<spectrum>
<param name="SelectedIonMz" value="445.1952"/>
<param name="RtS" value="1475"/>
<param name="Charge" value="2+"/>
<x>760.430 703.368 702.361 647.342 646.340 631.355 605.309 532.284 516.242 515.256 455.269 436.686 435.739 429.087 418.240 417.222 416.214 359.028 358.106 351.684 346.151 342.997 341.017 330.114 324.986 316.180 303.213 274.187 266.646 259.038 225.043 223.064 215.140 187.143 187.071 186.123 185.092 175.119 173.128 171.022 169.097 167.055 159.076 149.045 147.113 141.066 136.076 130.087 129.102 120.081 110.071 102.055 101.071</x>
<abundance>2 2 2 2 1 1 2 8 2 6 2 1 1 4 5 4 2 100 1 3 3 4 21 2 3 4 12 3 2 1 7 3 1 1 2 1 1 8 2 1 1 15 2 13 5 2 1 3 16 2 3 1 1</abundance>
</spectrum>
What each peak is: {"y1": 175.119, "b2": 259.038, "y4^2+": 266.646, "y2": 303.213, "y5^2+": 316.180, "a3": 330.114, "b3": 358.106, "y3": 418.240, "parent-17^2+": 436.686, "y4-17": 515.256, "y4": 532.284, "y5": 631.355}
Peptide: C[Pyro-carbamidomethyl]DVNDKR [leaning, 75%]
Neutral mass: 888.376 Da

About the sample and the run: Sampled organism(s): Mus musculus. Recorded for this sample: genotype: wild type; material: intestine; extract: integral membrane fraction (carbonate-extracted); time: adult. The proteins were cleaved with trypsin.